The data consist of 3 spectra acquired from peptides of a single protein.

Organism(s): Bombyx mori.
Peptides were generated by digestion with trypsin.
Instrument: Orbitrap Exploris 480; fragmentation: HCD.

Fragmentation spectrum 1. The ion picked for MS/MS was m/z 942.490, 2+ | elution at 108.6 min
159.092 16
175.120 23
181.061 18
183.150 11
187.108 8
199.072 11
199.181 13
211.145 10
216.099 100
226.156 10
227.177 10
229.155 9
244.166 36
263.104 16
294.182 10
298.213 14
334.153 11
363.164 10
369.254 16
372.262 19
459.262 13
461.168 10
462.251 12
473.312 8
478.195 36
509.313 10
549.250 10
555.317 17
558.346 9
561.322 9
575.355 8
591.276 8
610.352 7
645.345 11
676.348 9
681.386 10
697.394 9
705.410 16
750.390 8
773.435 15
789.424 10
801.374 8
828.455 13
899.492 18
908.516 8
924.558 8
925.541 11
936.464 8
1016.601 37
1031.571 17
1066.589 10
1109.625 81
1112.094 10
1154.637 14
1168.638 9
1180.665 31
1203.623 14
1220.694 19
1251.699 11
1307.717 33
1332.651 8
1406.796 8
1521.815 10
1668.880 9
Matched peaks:
244.166  y2
372.262  y3
558.346  y4
705.410  y5
1016.601  y8
1220.694  y10
1307.717  y11
1406.796  y12
1521.815  y13
1668.880  y14
216.099  b2
363.164  b3
478.195  b4
226.156  y2-H2O
199.072  b2-NH3
461.168  b4-NH3
459.262  internal FPTI
462.251  internal FWK
645.345  internal PTIFW
773.435  internal PTIFWK
159.092  W immonium
Ranked matches:
- SQFDVSGFPTIFWKPK [0.99]

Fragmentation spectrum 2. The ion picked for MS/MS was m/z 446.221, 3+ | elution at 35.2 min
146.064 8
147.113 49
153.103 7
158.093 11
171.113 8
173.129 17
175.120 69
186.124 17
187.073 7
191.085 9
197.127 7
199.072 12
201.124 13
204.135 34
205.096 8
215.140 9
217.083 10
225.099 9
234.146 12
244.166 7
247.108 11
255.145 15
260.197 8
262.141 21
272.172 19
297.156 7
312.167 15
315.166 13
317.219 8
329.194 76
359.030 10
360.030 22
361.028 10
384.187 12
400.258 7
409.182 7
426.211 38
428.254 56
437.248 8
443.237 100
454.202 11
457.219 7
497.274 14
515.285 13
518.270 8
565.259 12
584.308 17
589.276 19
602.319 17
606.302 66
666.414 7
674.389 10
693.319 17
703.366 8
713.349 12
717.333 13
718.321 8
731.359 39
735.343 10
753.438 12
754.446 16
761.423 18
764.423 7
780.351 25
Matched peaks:
175.120  y1
272.172  y2
329.194  y3
443.237  y4
606.302  y5
735.343  y6
186.124  b2
315.166  b3
428.254  b4
515.285  b5
602.319  b6
731.359  b7
158.093  y1-NH3
255.145  y2-NH3
312.167  y3-NH3
426.211  y4-NH3
589.276  y5-NH3
717.333  y6-H2O
718.321  y6-NH3
297.156  b3-H2O
497.274  b5-H2O
584.308  b6-H2O
713.349  b7-H2O
400.258  a4
703.366  a7
173.129  internal LS-CO
187.073  internal GE
199.072  internal SE-H2O
201.124  internal LS
217.083  internal SE
Ranked matches:
- KGELSSEYNGPR [0.99]

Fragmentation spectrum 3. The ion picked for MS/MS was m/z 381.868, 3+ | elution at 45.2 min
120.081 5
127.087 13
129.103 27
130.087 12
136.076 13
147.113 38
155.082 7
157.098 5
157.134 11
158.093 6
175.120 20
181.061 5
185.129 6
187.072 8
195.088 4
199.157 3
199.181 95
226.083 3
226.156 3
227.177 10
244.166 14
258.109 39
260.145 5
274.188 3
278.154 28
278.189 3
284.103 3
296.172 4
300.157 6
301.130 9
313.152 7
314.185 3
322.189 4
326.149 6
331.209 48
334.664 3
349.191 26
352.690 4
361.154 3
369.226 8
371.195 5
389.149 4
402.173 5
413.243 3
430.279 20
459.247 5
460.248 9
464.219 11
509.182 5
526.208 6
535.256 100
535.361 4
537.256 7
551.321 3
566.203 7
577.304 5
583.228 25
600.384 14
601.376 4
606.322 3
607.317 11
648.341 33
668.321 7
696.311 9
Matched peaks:
175.120  y1
274.188  y2
331.209  y3
430.279  y4
600.384  y6
369.226  y7++
158.093  y1-NH3
314.185  y3-NH3
226.083  b2-H2O
389.149  b3-H2O
526.208  b4-H2O
583.228  b5-H2O
696.311  b6-H2O
136.076  Y immonium
Ranked matches:
- ENYHGLVGVR [0.99]

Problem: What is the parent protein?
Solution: Protein disulfide-isomerase (erp57, Q587N3).

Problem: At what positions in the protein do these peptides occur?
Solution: KGELSSEYNGPR (106-117), ENYHGLVGVR (233-242), SQFDVSGFPTIFWKPK (430-445).

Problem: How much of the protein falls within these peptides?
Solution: covered=38; length=491 residues; coverage=8%